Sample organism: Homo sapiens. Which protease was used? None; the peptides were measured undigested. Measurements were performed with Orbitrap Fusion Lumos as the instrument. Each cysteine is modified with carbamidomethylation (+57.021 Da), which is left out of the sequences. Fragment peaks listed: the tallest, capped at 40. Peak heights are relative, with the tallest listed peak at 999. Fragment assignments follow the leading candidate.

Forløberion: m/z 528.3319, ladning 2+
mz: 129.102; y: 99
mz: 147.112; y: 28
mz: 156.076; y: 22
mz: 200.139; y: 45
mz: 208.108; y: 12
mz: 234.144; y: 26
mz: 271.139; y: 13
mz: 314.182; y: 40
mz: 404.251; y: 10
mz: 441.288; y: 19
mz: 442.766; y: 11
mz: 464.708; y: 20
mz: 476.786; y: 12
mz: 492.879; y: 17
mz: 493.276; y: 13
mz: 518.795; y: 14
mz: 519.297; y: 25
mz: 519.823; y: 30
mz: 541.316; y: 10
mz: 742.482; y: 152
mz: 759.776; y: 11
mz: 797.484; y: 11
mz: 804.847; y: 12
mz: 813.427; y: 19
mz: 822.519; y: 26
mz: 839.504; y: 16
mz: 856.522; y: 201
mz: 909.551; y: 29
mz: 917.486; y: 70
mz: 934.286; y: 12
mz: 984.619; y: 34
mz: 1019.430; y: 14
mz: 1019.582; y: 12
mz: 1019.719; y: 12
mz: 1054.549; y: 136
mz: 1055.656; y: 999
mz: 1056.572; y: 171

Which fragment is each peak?
147.112 [y1 +K] | 234.144 [y2 +S] | 404.251 [y4 +AV] | 742.482 [y7 +PKI] | 856.522 [y8 +N] | 984.619 [y9 +K] | 200.139 [b2 +AK] | 314.182 [b3 +N] | 822.519 [b8] | 909.551 [b9 +S] | 129.102 [y1-18] | 839.504 [y8-17] | 519.823 [parent-17^2] | 1055.656 [parent]

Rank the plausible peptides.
{"AKNPKIAVSK": "99%"}

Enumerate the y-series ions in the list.
y1, y2, y4, y7, y8 and y9.

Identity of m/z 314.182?
What appears at m/z 314.182 is b3, namely the first 3 residues (AKN), charge 1+.

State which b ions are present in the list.
b2, b3, b8 and b9.